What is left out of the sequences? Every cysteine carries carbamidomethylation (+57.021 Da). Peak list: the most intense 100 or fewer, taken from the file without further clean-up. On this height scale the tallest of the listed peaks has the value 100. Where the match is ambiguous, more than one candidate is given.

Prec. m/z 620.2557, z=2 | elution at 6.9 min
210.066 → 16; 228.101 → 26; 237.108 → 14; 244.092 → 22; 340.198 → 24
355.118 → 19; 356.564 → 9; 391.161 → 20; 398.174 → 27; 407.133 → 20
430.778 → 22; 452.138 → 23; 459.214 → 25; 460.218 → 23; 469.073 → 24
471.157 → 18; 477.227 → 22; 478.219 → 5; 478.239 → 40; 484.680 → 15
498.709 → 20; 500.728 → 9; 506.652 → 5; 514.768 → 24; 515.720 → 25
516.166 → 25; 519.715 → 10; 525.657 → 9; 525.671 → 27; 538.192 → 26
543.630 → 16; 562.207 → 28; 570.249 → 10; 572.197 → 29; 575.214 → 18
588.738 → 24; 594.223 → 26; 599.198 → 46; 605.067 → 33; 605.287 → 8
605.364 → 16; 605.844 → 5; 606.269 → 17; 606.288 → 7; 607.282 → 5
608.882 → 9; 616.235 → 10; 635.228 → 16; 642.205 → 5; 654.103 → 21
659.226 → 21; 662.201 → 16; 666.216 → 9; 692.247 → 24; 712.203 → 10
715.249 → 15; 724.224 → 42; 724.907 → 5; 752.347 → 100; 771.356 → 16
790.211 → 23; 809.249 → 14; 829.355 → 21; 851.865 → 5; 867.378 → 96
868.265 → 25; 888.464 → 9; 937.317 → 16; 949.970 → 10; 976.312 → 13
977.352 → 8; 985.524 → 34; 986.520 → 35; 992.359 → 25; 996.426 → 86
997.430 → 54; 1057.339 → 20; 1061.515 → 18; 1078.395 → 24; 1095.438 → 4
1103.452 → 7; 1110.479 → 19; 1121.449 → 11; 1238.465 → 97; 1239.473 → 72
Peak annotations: b2+ at 244.092; b3-H2O+ at 355.118; int DFQ at 391.161; y4-H2O+ at 459.214; y4+ at 477.227; y8++ at 498.709; y5+ at 605.287; b5+ at 635.228; y6+ at 752.347; y7+ at 867.378; y8+ at 996.426; y8+ M+1 at 997.430; y9+ at 1110.479
Suggested sequence: ENEDFQESNK (99%)
Chemical formula: C50H74N14O23
Calculated mass: 1238.5051 Da
Error: -6.7 ppm
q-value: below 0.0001
Protein match: ferroxidase (CP, A0A3Q1NJB1)
Protein positions: 605-614
Organism: Bos taurus
Precursor neutral mass: 1238.497 Da
Order not shown by the fragments: E7-K10

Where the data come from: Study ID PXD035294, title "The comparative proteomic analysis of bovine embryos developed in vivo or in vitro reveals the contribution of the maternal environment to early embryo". Species: Bos taurus. Digestion protease: trypsin. Measured on timsTOF.